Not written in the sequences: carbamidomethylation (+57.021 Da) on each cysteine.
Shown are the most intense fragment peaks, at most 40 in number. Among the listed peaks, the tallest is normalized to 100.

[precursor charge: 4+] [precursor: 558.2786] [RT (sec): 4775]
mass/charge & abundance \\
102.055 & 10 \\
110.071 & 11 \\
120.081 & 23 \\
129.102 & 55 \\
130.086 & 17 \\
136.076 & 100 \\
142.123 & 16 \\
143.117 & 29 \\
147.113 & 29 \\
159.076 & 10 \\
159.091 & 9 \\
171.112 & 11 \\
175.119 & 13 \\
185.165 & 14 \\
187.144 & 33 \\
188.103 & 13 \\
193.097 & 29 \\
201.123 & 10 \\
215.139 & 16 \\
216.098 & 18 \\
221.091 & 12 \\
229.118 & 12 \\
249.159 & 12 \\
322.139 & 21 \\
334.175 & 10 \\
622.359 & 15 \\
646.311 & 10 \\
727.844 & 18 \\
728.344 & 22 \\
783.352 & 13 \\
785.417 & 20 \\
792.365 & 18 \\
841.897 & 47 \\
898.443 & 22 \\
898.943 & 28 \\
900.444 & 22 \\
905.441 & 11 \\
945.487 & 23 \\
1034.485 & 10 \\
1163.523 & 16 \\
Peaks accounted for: y1 147.113 | y7 905.441 | y8 1034.485 | y9 1163.523 | y10^2+ 646.311 | y11^2+ 727.844 | y12^2+ 792.365 | y13^2+ 841.897 | y14^2+ 898.443 | b2 215.139 | y1-H2O 129.102 | y1-NH3 130.086 | y12-H2O^2+ 783.352 | a2 187.144 | int TG 159.076 | int GY-CO 193.097 | int VE-CO 201.123 | int GY 221.091 | int VE 229.118 | int TGY 322.139 | int GYI 334.175 | E immonium 102.055 | Y immonium 136.076 | W immonium 159.091 | y11^2+ isotope 728.344 | y14^2+ isotope 898.943
Assignment: ITGYIVEYKEEGKEEWEK, 0.99
PTMs: none
Elemental formula: C102H152N22O34
Calculated mass: 2229.0841 Da
Precursor error: +0.5 ppm
Backbone bonds with an ion: 10 of 17
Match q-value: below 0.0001
Source protein: Titin (Ttn, A2ASS6)
Organism: Mus musculus
Observed mass: 2229.085 Da
Residues the ladder does not order: I1-T2, G3-Y4, G12-E17

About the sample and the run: The analysed material came from Mus musculus. Conditions of this sample: genotype: wild type; material: skeletal muscle; extract: integral membrane fraction (carbonate-extracted); time: adult. The proteins underwent trypsin digestion.